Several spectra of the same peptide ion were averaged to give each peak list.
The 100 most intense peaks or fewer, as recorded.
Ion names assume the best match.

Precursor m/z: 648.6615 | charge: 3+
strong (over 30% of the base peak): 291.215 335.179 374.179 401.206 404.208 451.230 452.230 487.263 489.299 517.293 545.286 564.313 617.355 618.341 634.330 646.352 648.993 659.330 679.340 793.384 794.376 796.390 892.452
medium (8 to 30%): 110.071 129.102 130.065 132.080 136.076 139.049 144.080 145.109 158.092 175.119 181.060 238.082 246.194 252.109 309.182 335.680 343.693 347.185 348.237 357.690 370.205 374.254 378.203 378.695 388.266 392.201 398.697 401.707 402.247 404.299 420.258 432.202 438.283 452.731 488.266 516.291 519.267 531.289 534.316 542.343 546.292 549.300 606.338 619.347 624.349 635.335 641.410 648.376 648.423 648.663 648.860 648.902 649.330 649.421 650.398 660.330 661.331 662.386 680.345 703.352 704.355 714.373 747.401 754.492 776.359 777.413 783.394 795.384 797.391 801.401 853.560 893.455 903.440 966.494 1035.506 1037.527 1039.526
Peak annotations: 659.33 = y5, 374.18 = b2, 487.26 = b3, 892.45 = y7-NH3, 634.33 = b4, 648.99 = parent 3+ iso1, 545.29 = y4, 796.39 = y6, 648.66 = parent 3+, 660.33 = y5 iso1, 110.07 = imm H, 145.11 = whole tag, 893.46 = y7-NH3 iso1, 175.12 = y1, 635.34 = b4 iso1, 649.33 = parent 3+ iso2, 606.34 = a4, 797.39 = y6 iso1, 661.33 = y5 iso2, 966.49 = y8, 432.20 = y3, 488.27 = b3 iso1, 398.70 = y6 2+, 776.36 = b5-H2O, 158.09 = y1-NH3, 1037.53 = y9, 546.29 = y4 iso1, 1035.51 = b8, 519.27 = y9 2+
Best hit: (+144.10)-NDIFC(+57.02)IAGLHNLC(+57.02)PR, 99%
Monoisotopic mass: 1942.9628 Da
Explained intensity: 33%
Backbone bonds with an ion: 11 of 14
Residues the ladder does not order: N1-D2, C5-I6, C13-P14

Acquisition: The sample is from Plasmodium falciparum. Acquired with HCD fragmentation.